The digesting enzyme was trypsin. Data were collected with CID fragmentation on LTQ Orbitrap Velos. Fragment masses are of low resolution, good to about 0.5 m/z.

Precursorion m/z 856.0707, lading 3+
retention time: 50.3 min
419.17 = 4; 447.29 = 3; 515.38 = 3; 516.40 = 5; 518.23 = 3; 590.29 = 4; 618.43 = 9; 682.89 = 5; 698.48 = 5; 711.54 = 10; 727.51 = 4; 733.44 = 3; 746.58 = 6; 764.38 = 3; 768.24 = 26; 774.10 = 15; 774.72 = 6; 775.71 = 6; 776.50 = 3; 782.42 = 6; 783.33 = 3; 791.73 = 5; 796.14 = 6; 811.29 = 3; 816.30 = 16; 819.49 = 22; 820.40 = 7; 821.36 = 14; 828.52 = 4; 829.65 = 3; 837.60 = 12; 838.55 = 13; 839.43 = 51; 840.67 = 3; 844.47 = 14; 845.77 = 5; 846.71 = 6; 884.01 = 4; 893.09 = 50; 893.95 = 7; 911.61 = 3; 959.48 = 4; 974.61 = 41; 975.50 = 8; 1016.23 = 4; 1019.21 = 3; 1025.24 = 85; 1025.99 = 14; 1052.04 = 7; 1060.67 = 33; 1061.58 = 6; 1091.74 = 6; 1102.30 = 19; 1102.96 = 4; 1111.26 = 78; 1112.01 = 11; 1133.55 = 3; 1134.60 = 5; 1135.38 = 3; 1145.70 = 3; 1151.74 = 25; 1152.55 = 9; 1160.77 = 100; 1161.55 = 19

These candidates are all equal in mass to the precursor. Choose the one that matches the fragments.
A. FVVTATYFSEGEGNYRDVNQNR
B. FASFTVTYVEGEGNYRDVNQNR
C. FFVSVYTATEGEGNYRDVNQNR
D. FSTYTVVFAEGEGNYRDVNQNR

Candidate A. Ion matches (b and y): 17 for A, 7 for B, 8 for C and 8 for D.

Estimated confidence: 98%
What each peak is: 618.43 is y(10)^2, 682.89 is y(11)^2 +E, 711.54 is y(12)^2 +G, 819.49 is y(14)^2 +SE, 893.09 is y(15)^2 +F, 974.61 is y(16)^2 +Y, 1025.24 is y(17)^2 +T, 1060.67 is y(18)^2 +A, 1111.26 is y(19)^2 +T, 1160.77 is y(20)^2 +V, 774.10 is y(20)^3, 447.29 is b(4), 518.23 is b(5) +A, 782.42 is b(7) +TY, 1145.70 is b(10) +FSE, 1151.74 is y(20)-H2O^2, 764.38 is b(7)-H2O, 783.33 is b(7) 13C